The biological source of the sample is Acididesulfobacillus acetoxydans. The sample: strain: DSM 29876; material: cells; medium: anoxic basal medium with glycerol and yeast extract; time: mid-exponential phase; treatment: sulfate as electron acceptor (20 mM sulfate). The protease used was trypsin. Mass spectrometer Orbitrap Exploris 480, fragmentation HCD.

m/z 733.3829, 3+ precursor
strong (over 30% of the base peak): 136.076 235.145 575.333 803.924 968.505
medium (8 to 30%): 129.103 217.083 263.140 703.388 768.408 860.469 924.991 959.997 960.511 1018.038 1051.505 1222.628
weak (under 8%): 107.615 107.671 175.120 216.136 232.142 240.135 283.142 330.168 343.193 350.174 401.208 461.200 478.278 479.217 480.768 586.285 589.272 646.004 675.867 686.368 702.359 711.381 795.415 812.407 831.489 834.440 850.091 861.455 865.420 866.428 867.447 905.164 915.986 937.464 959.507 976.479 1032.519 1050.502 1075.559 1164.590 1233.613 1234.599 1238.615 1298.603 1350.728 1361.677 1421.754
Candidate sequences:
1. YVSELANAKFDEKQPFVGR	almost certain, 99%
Modified residues: none | Calculated mass: 2197.1168 Da | Error: +4.6 ppm | Protein: Citramalate synthase (DEACI_0065, A0A8S0VVG6) | Protein's organism: Acididesulfobacillus acetoxydans
Peaks accounted for: y1 175.120 | y2 232.142 | y4 478.278 | y5 575.333 | y6 703.388 | y7 831.489 | y8²⁺ 480.768 | y9 1075.559 | y10 1222.628 | y11 1350.728 | y11²⁺ 675.867 | y12 1421.754 | y12²⁺ 711.381 | y13²⁺ 768.408 | y14²⁺ 803.924 | y15²⁺ 860.469 | y16²⁺ 924.991 | y17²⁺ 968.505 | y17³⁺ 646.004 | y18²⁺ 1018.038 | b2 263.140 | b3 350.174 | b4 479.217 | b11 1238.615 | b14²⁺ 812.407 | y6-NH3 686.368 | y14-NH3²⁺ 795.415 | y16-H2O²⁺ 915.986 | y17-H2O²⁺ 959.507 | y17-NH3²⁺ 959.997 | b4-H2O 461.200 | a2 235.145 | SE internal 217.083 | SEL internal 330.168 | SELA internal 401.208 | imm Y 136.076
Another precursor seems to contribute: AAASINAYLNGENR, charge 2, m/z 732.37; its peaks: y5 589.272 | y6 702.359 | y7 865.420 | y9 1050.502